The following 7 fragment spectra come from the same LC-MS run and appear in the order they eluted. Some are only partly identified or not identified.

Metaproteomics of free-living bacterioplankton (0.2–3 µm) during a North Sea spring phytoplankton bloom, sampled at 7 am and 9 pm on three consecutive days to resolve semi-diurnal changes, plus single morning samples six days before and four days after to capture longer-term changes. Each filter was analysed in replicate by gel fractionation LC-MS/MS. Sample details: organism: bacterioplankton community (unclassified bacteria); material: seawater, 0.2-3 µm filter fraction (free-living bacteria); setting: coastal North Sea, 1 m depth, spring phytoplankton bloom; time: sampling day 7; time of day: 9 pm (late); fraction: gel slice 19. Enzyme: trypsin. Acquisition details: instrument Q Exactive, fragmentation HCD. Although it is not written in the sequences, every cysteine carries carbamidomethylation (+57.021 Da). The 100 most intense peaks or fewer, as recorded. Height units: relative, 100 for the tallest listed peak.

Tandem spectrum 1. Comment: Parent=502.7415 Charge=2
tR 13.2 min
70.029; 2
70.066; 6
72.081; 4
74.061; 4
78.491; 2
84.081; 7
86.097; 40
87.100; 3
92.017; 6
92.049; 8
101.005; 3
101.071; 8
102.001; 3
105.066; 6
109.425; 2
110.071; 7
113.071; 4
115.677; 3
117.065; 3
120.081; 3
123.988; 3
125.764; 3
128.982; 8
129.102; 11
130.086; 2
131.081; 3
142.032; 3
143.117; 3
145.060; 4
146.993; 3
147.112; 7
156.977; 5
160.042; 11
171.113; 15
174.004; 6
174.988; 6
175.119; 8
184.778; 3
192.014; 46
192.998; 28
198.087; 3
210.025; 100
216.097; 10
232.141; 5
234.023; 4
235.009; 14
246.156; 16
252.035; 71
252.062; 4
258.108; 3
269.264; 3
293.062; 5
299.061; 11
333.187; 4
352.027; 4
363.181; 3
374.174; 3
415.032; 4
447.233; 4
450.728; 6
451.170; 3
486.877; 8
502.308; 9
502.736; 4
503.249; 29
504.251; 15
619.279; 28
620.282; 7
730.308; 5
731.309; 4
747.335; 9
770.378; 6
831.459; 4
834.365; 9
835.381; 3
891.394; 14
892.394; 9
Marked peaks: nothing assigned
Possible identities: not identified

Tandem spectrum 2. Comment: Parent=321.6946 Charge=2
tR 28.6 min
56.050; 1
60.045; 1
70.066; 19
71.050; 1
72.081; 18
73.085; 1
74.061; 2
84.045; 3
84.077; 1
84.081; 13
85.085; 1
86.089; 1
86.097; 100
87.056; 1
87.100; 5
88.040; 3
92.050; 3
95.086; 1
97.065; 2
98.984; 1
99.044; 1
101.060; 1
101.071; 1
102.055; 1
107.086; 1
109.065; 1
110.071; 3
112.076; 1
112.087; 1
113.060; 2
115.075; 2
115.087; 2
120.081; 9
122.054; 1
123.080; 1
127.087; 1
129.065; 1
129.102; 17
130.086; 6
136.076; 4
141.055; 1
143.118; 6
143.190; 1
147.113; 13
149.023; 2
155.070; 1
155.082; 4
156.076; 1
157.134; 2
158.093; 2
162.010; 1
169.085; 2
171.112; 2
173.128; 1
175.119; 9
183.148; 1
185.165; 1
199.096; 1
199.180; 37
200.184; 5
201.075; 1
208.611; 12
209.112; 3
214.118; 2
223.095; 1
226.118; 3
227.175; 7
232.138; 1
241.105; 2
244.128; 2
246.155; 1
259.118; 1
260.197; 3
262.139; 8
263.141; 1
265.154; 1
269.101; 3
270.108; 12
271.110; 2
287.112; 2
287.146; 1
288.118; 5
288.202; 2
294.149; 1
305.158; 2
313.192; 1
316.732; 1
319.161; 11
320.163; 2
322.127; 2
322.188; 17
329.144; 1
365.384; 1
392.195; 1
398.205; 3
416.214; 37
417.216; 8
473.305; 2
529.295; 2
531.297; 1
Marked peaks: nothing assigned
Possible identities: no peptide assigned

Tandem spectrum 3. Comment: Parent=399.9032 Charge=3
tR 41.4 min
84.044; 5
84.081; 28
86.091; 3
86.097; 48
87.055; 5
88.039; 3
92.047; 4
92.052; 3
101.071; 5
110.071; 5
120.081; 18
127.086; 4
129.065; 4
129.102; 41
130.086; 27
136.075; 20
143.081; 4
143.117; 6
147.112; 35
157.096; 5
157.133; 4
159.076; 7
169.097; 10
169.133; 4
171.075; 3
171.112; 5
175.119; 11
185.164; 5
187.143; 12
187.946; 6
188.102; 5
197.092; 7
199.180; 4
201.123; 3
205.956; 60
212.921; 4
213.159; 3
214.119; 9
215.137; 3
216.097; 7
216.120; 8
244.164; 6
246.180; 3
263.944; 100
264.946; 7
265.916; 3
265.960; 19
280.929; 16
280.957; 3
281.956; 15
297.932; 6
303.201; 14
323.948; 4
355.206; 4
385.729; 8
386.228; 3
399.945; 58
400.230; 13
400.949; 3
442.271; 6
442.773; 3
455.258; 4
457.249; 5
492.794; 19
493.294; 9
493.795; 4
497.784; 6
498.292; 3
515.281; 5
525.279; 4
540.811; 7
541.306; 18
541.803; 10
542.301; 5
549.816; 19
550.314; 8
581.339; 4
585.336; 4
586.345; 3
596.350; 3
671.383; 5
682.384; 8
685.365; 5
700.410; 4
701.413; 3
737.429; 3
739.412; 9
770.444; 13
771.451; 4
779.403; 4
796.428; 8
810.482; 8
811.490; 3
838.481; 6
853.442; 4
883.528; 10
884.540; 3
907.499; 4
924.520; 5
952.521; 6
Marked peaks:
- 147.112: y1 +K
- 246.180: y2 +V
- 303.201: y3 +G
- 515.281: y5 +PD
- 671.383: y6 +R
- 770.444: y7 +V
- 385.729: y7 2+
- 883.528: y8 +L
- 442.271: y8 2+
- 492.794: y9 2+ +T
- 549.816: y10 2+ +N
- 214.119: b2 +VN
- 952.521: b9
- 129.102: y1-H2O
- 130.086: y1-NH3
- 540.811: y10-H2O 2+
- 541.306: y10-NH3 2+
- 197.092: b2-NH3
- 924.520: a9
- 84.081: imm(K-NH3)
- 86.097: imm(L/I)
- 87.055: imm(N)
- 88.039: imm(D)
- 386.228: y7 2+ M+1
- 442.773: y8 2+ M+1
- 493.294: y9 2+ M+1
- 493.795: y9 2+ M+2
- 541.803: y10-NH3 2+ M+1
- 542.301: y10-NH3 2+ M+2
- 550.314: y10 2+ M+1
- 771.451: y7 M+1
Possible identities:
1) VNTLVRPDGVK (confident, 99%)
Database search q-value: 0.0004

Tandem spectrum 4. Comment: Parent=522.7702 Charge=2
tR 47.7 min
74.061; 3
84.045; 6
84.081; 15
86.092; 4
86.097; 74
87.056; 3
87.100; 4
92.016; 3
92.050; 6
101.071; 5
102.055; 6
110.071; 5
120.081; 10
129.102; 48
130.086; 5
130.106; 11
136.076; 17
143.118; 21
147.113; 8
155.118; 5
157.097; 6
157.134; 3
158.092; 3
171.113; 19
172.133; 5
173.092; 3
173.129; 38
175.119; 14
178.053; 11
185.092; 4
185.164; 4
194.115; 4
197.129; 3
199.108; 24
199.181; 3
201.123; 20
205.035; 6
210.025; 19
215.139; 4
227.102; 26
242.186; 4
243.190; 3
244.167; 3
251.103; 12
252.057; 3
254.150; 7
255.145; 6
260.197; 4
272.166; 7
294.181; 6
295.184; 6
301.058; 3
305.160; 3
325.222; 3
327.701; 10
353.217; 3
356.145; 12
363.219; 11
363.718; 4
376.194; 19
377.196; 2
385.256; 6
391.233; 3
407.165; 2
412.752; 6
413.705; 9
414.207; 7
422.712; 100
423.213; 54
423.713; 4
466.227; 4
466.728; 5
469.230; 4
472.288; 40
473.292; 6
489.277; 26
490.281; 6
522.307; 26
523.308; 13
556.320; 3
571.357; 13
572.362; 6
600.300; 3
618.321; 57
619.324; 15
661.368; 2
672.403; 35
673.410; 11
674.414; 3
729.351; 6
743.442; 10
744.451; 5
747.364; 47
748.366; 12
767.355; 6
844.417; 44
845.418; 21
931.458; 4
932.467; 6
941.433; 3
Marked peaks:
- 175.119: y1 +R
- 376.194: y3 +SN
- 489.277: y4 +I
- 618.321: y5 +E
- 747.364: y6 +E
- 844.417: y7 +P
- 422.712: y7 2+
- 466.227: y8 2+ +S
- 201.123: b2 +LS
- 158.092: y1-NH3
- 729.351: y6-H2O
- 413.705: y7-H2O 2+
- 173.129: a2
- 157.097: int(SP-CO)
- 185.092: int(SP)
- 199.108: int(PE-CO)
- 227.102: int(PE)
- 356.145: int(PEE)
- 469.230: int(PEEI)
- 84.045: imm(E-H2O)
- 86.097: imm(L/I)
- 87.056: imm(N)
- 102.055: imm(E)
- 87.100: imm(L/I) M+1
- 377.196: y3 M+1
- 414.207: y7-H2O 2+ M+1
- 423.213: y7 2+ M+1
- 423.713: y7 2+ M+2
- 490.281: y4 M+1
- 619.324: y5 M+1
- 748.366: y6 M+1
- 845.418: y7 M+1
Possible identities:
1) LSPEEISNR (confident, 99%)
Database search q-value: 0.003

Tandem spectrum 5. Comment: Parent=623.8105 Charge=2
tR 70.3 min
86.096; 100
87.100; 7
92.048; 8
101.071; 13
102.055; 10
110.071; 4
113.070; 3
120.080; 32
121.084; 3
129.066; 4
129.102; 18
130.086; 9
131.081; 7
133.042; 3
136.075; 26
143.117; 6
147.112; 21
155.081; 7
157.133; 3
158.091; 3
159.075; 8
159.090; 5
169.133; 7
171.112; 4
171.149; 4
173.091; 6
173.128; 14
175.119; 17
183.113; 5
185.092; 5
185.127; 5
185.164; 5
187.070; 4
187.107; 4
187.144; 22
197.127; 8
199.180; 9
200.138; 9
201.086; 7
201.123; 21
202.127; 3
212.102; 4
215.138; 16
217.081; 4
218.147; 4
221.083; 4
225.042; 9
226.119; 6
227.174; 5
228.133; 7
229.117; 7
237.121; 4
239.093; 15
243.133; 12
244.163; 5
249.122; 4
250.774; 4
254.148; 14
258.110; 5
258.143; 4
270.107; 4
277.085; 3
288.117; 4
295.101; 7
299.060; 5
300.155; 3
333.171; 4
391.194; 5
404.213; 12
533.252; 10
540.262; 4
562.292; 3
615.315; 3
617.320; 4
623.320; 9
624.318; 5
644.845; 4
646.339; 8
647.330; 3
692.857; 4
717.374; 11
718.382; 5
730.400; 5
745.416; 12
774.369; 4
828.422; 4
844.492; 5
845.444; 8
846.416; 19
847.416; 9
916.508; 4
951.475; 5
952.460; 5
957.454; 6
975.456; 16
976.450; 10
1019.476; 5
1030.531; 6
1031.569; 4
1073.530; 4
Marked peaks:
- 147.112: y1 +K
- 333.171: y3 +GE
- 404.213: y4 +A
- 533.252: y5 +E
- 646.339: y6 +I
- 717.374: y7 +A
- 846.416: y8 +E
- 975.456: y9 +E
- 159.075: b2 +GT
- 129.102: y1-H2O
- 130.086: y1-NH3
- 258.143: y2-H2O
- 957.454: y9-H2O
- 254.148: b3-H2O
- 131.081: a2
- 244.163: a3
- 86.096: imm(L/I)
- 102.055: imm(E)
- 87.100: imm(L/I) M+1
- 718.382: y7 M+1
- 847.416: y8 M+1
Possible identities:
1) GTIEEAIEAGEK (confident, 99%)
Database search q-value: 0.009

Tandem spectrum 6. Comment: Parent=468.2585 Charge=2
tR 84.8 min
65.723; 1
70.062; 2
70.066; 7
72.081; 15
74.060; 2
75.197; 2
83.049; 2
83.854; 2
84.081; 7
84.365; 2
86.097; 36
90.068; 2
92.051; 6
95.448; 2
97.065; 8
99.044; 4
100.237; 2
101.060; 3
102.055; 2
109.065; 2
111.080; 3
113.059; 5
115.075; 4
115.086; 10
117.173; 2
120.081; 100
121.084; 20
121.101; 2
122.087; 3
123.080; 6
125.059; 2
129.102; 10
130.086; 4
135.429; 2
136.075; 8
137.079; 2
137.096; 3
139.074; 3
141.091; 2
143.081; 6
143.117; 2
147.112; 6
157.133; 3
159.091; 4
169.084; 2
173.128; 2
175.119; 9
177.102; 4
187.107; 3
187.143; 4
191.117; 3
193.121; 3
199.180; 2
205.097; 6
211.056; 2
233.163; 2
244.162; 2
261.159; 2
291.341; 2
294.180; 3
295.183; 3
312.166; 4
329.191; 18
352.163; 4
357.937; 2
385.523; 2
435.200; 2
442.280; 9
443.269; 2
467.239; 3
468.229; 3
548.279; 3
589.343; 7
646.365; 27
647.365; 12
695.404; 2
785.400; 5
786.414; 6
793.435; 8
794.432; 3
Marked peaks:
- 175.119: y1 +R
- 329.191: y3 +PG
- 442.280: y4 +L
- 589.343: y5 +F
- 646.365: y6 +G
- 793.435: y7 +F
- 143.081: b2 +AA
- 312.166: y3-NH3
- 115.086: a2
- 177.102: int(FG-CO)
- 205.097: int(FG)
- 233.163: int(FL-CO)
- 261.159: int(FL)
- 352.163: int(FGF)
- 70.066: imm(P)
- 86.097: imm(L/I)
- 120.081: imm(F)
- 121.084: imm(F) M+1
- 122.087: imm(F) M+2
- 647.365: y6 M+1
- 794.432: y7 M+1
Possible identities:
1) AAFGFLPGR (probable, 90%)
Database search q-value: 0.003

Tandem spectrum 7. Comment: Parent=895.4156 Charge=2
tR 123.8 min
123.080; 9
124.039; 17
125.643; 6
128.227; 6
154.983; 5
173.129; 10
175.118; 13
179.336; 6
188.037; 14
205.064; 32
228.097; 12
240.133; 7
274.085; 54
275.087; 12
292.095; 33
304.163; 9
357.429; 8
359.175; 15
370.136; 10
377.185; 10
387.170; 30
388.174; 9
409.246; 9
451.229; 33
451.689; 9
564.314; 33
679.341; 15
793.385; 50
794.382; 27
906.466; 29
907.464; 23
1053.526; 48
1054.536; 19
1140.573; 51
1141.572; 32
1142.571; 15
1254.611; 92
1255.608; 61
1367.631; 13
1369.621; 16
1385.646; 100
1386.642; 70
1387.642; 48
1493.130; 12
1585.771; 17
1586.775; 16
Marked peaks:
- 175.118: y1 +R
- 304.163: y2 +E
- 451.229: y3 +F
- 564.314: y4 +I
- 679.341: y5 +D
- 793.385: y6 +N
- 906.466: y7 +I
- 1053.526: y8 +F
- 1140.573: y9 +S
- 1254.611: y10 +N
- 1385.646: y11 +M
- 1585.771: y13 +SI
- 205.064: b2 +GM(+15.99)
- 292.095: b3 +S
- 1367.631: y11-H2O
- 228.097: b3-CH4SO
- 274.085: b3-H2O
- 387.170: b4-H2O
- 359.175: int(IMN)
- 275.087: b3-H2O M+1
- 388.174: b4-H2O M+1
- 794.382: y6 M+1
- 907.464: y7 M+1
- 1054.536: y8 M+1
- 1141.572: y9 M+1
- 1142.571: y9 M+2
- 1255.608: y10 M+1
- 1386.642: y11 M+1
- 1387.642: y11 M+2
- 1586.775: y13 M+1
Possible identities:
1) GM(+15.99)SIMNSFINDIFER (confident, 99%)
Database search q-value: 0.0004